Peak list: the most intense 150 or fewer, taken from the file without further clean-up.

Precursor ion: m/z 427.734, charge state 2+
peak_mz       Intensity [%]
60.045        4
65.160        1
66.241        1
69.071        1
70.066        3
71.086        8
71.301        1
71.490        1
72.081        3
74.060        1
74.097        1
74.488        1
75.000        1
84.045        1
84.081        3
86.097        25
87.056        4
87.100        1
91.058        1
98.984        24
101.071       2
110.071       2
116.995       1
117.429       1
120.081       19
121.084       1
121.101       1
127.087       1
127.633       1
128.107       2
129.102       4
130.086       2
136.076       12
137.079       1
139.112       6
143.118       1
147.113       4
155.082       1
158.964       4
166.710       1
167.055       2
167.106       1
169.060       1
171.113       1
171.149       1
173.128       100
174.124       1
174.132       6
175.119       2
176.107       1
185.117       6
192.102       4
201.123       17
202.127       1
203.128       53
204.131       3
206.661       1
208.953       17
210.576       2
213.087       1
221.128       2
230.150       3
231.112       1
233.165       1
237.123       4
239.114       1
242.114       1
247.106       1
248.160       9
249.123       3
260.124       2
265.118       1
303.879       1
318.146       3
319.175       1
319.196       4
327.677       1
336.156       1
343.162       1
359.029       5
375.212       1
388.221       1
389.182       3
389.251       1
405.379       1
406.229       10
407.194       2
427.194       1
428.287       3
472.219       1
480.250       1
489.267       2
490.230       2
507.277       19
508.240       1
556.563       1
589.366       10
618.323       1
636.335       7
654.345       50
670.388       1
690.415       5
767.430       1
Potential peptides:
1) SLFTSATK | very strong, 99%
Theoretical neutral mass: 853.4545 Da
Backbone bonds with an ion: 7 of 7
Protein: Protein translocase subunit SecY (secY, A0A060HJD1)
Location: 117-124
Species: Nitrososphaera viennensis
Order not fixed by the main ion series: none
Explained peaks: 60.045 a1, 74.060 Imm-T, 84.081 Imm-K-NH3, 86.097 Imm-L/I, 87.100 Imm-L/I iso1, 120.081 Imm-F, 121.084 Imm-F iso1, 129.102 y1-H2O, 130.086 y1-NH3, 147.113 y1, 173.128 a2, 174.132 a2 iso1, 201.123 b2, 202.127 b2 iso1, 221.128 internal-FT-CO, 230.150 y2-H2O, 231.112 internal-FT-H2O, 242.114 internal-TSA-H2O, 248.160 y2, 249.123 internal-FT, 260.124 internal-TSA, 318.146 internal-FTS-H2O, 319.196 y3, 327.677 y6 2+, 336.156 internal-FTS, 375.212 y7-H2O 2+, 388.221 y4-H2O, 406.229 y4, 407.194 internal-FTSA, 489.267 y5-H2O, 507.277 y5, 636.335 y6-H2O, 654.345 y6, 767.430 y7

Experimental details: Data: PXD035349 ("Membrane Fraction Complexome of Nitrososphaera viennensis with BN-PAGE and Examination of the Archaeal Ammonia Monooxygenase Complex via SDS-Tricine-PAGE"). Organism of origin: Nitrososphaera viennensis EN76. The sample: strain: EN76; material: membrane fraction; medium: freshwater medium with ammonium chloride and pyruvate; setting: continuous bioreactor culture; extract: n-dodecyl-beta-D-maltoside solubilised membrane proteins, gel bands. Protein digestion was performed with trypsin. The mass spectrometer was Q Exactive HF. Fragment m/z values are singly charged equivalents where a charge could be assigned, and as recorded otherwise.